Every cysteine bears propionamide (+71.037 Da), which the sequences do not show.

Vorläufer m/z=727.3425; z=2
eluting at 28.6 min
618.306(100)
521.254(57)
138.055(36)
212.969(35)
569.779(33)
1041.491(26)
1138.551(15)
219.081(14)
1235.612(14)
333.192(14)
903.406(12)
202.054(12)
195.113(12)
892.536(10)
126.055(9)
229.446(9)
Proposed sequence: AM(ox)PPPPGSSGPEWK, 0.90
Modified residues: oxidation on M2; Theoretical neutral mass: 1452.6708 Da; Error: -0.2 ppm; Intensity explained: 70%; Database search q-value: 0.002; Protein: Protein SCO1 homolog, mitochondrial (SCO1, A1A4J8); Position in protein: 70-83
What each peak is:
m/z 195.113: internal PP
m/z 219.081: b2
m/z 333.192: y2
m/z 521.254: y10++
m/z 569.779: y11++
m/z 618.306: y12++
m/z 1041.491: y10
m/z 1138.551: y11
m/z 1235.612: y12

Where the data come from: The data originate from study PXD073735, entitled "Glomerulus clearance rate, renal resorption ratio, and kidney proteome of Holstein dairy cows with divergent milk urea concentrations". Biological source: Bos taurus. Experimental condition: strain: German Holstein; material: kidney cortex and medulla; medium: total mixed ration, 15% crude protein. Peptides were produced with trypsin as the protease. Instrument of acquisition: Q Exactive HF.